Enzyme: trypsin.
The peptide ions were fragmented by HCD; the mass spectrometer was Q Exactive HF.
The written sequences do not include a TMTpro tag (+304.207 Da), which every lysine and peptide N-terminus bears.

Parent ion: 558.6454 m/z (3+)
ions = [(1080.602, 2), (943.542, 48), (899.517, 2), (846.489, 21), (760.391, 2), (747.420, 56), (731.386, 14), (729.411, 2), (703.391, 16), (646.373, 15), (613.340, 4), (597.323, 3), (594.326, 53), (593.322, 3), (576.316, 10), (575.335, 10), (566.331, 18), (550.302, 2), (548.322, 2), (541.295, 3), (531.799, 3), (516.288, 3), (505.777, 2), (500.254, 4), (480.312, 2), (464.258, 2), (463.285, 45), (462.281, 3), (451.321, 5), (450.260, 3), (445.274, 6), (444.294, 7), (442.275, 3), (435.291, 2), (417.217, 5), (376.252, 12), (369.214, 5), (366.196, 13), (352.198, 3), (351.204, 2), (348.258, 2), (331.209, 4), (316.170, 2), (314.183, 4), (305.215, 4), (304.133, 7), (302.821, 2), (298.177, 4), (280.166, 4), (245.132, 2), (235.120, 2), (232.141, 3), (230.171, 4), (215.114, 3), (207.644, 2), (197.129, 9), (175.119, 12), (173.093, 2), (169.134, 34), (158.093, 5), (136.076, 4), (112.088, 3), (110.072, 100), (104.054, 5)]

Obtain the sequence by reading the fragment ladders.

Since the precursor at m/z 558.6454 has charge 3+, its neutral mass is 1672.914 Da.

y-ion ladder, read starting at the C-terminus, from H2O plus a proton (19.018):
y1 175.119: +156.101 = R
y2 232.141: +57.022 = G
y3 331.209: +99.068 = V
y4 444.294: +113.085 = L/I
y5 575.335: +131.041 = M
y6 646.373: +71.038 = A
y7 747.420: +101.047 = T
y8 846.489: +99.069 = V
y9 943.542: +97.053 = P
y10 1080.602: +137.060 = H
End of the y ladder to MH+: 593.32 = an unassigned stretch

b series, N-terminal residue first, counted from a proton (1.007):
b1 376.252: +375.245 = A with the terminal +304.21
b2 463.285: +87.033 = S
b3 594.326: +131.041 = M
b4 731.386: +137.060 = H

The matched sequence, ASMHPVTAMLVGR, has a theoretical mass of 1672.908 Da. Caveat: nothing in these steps tells L from I.

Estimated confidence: 99%
Ions assigned: immonium M 104.054 | immonium H 110.072 | immonium R-NH3 112.088 | y1-NH3 158.093 | PV-CO internal 169.134 | TA internal 173.093 | y1 175.119 | PV internal 197.129 | y2-NH3 215.114 | y2 232.141 | HP internal 235.120 | ML internal 245.132 | PVT-H2O internal 280.166 | PVT internal 298.177 | TAM internal 304.133 | whole tag 305.215 | y3-NH3 314.183 | AML internal 316.170 | y3 331.209 | a1 348.258 | b4^2 366.196 | PVTA internal 369.214 | b1 376.252 | TAML internal 417.217 | a2 435.291 | y4 444.294 | b2-H2O 445.274 | b2 463.285 | b6^2 464.258 | PVTAM internal 500.254 | b7-H2O^2 505.777 | y10-H2O^2 531.799 | b8-H2O^2 541.295 | b8^2 550.302 | a3 566.331 | y5 575.335 | b3-H2O 576.316 | b3 594.326 | y11-H2O^2 597.323 | PVTAML internal 613.340 | y6 646.373 | a4 703.391 | y7-H2O 729.411 | b4 731.386 | y7 747.420 | y8 846.489 | y9 943.542 | y10 1080.602